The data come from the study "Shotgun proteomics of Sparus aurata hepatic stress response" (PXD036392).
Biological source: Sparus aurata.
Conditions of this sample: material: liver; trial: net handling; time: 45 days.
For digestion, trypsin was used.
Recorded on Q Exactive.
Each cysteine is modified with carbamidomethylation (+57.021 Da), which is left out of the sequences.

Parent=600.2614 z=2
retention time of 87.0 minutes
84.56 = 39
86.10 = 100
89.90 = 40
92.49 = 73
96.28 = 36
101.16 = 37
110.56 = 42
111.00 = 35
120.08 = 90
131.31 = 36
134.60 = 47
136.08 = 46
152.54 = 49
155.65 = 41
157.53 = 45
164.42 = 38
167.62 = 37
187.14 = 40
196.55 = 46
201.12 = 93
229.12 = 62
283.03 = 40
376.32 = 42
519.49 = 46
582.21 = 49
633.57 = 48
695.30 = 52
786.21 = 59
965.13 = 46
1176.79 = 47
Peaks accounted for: 582.21: y4 | 695.30: y5 | 229.12: b2 | 201.12: a2 | 86.10: Imm-L/I | 120.08: Imm-F
Call: DIFEICCSR [probable]
PTMs: only the fixed ones
Molecular formula: C49H78N14O17S2
Monoisotopic mass: 1198.5111 Da
Matched intensity: 30%
Bond coverage: 3 of 8
Observed mass: 1198.508 Da